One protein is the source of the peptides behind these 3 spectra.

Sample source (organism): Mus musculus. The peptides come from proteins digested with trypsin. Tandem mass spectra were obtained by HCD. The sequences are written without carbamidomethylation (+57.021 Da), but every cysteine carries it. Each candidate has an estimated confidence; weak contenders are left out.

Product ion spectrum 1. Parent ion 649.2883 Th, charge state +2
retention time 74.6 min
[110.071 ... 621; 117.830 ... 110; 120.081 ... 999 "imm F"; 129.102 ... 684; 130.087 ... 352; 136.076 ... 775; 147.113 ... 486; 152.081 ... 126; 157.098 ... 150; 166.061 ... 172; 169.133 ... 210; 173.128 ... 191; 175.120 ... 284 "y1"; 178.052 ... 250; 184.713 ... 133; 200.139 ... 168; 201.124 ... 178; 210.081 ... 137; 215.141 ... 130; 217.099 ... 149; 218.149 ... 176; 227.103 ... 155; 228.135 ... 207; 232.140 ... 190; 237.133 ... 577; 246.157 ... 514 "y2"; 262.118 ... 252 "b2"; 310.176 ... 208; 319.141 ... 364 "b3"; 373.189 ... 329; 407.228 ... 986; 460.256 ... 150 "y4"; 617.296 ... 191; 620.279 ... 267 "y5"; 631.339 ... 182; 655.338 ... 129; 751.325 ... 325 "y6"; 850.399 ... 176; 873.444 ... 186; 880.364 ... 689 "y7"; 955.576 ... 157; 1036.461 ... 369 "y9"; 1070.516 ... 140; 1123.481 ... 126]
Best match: FNGVEMCVDAR 99%

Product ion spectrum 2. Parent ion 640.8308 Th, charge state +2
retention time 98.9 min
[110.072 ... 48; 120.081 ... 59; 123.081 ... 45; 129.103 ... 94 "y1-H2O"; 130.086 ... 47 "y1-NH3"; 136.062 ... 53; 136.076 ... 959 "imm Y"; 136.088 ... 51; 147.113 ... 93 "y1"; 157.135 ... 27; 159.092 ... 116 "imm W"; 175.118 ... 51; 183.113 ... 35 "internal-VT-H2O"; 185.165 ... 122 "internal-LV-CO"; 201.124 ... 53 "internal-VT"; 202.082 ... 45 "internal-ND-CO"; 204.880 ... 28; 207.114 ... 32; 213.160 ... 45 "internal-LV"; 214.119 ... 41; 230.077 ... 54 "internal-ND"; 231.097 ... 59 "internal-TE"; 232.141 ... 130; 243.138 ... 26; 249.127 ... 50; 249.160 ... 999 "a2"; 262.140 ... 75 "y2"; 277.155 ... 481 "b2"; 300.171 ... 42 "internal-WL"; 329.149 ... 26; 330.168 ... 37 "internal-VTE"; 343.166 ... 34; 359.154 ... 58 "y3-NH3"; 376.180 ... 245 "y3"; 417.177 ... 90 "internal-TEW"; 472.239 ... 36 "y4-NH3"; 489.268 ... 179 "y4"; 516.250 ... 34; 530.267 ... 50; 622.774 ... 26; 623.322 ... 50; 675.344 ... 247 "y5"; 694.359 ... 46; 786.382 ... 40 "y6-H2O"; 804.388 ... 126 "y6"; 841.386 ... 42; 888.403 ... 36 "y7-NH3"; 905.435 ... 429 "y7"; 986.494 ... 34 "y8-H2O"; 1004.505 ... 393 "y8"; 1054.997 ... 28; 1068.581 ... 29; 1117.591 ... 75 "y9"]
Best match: YLVTEWLNDK 99%

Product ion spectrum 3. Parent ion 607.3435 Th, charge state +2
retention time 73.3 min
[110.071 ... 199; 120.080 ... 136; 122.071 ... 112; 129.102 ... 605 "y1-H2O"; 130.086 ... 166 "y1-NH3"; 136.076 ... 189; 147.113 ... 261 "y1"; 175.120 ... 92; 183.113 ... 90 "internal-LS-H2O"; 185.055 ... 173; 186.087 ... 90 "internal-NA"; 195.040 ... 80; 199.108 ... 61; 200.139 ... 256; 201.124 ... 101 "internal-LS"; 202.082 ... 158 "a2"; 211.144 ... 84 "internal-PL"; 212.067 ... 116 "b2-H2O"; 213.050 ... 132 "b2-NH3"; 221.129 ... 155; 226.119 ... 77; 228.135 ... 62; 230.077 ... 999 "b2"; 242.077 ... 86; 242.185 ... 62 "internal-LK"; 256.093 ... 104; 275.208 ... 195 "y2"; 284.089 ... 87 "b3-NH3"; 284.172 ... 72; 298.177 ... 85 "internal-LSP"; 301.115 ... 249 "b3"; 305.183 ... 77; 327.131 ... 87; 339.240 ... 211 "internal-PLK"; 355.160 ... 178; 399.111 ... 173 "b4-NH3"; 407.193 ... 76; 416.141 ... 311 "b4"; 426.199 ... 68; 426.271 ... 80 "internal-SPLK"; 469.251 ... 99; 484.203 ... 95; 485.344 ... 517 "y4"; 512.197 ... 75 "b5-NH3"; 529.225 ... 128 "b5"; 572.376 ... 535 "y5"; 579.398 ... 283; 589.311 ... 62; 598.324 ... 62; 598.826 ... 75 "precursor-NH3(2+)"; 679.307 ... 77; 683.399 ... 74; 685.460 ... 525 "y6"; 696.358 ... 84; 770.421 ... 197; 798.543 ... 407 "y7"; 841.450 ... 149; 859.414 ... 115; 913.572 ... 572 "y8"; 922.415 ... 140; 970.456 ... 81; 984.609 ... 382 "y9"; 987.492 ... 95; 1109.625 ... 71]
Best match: DNADLLSPLKK 99%

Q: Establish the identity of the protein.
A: Histone-lysine N-methyltransferase SETD5 (Setd5, Q5XJV7).

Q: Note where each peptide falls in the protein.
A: FNGVEMCVDAR (331-341), YLVTEWLNDK (702-711), DNADLLSPLKK (823-833).

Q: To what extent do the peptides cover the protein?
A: The peptides cover 32 of the 1441 residues, i.e. 2%.